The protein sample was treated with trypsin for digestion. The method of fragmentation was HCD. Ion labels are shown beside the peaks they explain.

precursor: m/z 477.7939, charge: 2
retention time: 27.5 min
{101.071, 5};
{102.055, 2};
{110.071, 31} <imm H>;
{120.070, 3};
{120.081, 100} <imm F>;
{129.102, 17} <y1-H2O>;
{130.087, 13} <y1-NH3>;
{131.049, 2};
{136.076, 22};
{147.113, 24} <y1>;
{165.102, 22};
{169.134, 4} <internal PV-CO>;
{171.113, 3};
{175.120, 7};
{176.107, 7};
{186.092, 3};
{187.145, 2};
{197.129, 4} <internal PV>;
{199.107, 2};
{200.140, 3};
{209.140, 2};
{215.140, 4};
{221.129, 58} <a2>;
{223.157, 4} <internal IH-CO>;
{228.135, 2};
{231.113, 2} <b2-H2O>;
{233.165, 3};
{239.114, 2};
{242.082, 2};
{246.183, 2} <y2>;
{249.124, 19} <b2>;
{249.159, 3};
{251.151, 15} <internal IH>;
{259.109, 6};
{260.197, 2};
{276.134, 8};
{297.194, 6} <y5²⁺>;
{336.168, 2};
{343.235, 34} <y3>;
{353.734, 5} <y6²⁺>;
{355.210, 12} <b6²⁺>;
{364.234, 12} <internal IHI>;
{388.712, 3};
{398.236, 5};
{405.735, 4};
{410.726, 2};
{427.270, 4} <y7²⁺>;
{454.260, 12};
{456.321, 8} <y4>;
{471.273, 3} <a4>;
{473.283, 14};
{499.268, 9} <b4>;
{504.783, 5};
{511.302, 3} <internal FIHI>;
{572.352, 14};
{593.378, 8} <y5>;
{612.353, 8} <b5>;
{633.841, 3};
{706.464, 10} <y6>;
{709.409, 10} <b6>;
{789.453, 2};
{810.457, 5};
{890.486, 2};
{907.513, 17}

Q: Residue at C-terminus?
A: K, lysine.

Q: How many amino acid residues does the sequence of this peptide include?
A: Residues: 8.

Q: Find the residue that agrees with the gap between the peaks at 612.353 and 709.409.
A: The spacing comes out at 97.056. That corresponds to proline (P), residue mass 97.053.

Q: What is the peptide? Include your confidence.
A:
* TFIHIPVK | very high
Looks chimeric with: FQFTPTHVGLQR (3+, m/z 477.59): y1 175.12, b2 276.13, y4 473.28, y5 572.35, y7 810.46, y8 907.51